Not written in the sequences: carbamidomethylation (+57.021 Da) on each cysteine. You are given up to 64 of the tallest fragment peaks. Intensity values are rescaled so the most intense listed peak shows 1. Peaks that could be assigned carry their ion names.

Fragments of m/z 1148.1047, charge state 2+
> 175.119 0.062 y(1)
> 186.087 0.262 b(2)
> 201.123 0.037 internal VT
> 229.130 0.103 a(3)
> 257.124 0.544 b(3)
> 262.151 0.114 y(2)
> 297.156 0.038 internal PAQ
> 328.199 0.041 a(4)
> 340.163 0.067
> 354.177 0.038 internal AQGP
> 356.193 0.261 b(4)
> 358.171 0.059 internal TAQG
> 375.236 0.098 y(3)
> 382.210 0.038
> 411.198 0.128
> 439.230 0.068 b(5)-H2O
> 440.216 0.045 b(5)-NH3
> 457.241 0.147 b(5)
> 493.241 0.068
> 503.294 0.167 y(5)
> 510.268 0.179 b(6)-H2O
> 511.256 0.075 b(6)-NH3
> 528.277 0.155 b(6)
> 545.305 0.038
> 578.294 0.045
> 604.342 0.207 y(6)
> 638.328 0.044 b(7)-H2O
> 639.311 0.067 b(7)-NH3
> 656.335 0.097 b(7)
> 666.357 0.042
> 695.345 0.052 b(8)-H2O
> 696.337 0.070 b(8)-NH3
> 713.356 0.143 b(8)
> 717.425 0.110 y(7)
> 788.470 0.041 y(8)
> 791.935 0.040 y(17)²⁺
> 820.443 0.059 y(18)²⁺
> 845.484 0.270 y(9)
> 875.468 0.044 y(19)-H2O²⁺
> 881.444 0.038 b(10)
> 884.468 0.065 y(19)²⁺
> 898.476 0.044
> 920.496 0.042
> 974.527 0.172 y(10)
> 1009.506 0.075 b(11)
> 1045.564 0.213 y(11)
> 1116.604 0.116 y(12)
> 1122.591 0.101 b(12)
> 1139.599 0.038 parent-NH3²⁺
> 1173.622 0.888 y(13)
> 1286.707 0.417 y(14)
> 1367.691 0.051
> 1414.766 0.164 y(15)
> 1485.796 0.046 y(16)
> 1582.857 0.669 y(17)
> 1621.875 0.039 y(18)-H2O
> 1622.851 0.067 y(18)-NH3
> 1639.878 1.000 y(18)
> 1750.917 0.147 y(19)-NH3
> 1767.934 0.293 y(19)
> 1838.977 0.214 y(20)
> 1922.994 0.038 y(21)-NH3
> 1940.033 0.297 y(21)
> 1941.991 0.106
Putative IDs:
1) NAAVTAQGPAQIGAAEGALTGALSR - confident, 99%
Mods: none | Molecular formula: C96H163N31O34 | Backbone bonds with an ion: 22 of 24 | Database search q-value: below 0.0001 | Residues the ladder does not order: N1-A2, G21-A22

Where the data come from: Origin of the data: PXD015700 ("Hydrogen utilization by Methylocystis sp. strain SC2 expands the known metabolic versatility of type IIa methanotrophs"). Sample source (organism): Methylocystis hydrogenophila. Conditions of this sample: strain: SC2; material: cells. For digestion, trypsin was used. Instrument of acquisition: Q Exactive.